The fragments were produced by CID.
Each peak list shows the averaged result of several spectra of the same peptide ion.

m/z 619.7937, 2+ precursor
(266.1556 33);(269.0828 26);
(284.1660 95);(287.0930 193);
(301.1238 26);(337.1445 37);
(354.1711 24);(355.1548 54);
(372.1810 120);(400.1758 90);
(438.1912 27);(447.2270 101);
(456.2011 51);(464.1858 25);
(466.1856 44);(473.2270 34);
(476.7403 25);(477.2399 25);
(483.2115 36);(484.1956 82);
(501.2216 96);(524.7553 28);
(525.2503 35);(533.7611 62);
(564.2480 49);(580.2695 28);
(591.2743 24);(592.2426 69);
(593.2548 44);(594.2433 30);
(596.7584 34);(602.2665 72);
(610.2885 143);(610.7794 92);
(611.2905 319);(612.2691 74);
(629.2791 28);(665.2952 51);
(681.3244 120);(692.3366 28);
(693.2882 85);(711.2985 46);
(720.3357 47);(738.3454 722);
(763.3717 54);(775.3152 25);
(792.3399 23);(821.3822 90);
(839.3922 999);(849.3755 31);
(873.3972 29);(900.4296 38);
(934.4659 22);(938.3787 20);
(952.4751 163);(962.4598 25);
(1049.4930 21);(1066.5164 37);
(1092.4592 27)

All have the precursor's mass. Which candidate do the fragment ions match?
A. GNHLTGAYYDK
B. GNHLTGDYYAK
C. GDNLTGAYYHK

The answer is C. Looking at matched b and y ions, we get 3 for A, 3 for B and 17 for C.

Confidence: firm, 99%
Identified fragments: y7 at 839.3922 | y6 at 738.3454 | b3 at 287.0930 | y8 at 952.4751 | y4 at 610.2885 | a4 at 372.1810 | y5 at 681.3244 | y3 at 447.2270 | b5 at 501.2216 | y2 at 284.1660 | parent-H2O^2 at 610.7794 | b4 at 400.1758 | y7-H2O at 821.3822 | b5-NH3 at 484.1956 | y9^2 at 533.7611 | y9 at 1066.5164 | b5-H2O at 483.2115 | y9-NH3^2 at 525.2503 | a5 at 473.2270 | y2-H2O at 266.1556 | y9-H2O^2 at 524.7553 | b7 at 629.2791 | b10 at 1092.4592 | YH internal at 301.1238 | b3-H2O at 269.0828 | b8-NH3 at 775.3152 | y8^2 M+1 at 477.2399 | y8^2 at 476.7403 | YYH internal at 464.1858 | y10^2 at 591.2743 | b8 at 792.3399 | y8-H2O at 934.4659 | y9-NH3 at 1049.4930 | b9-NH3 at 938.3787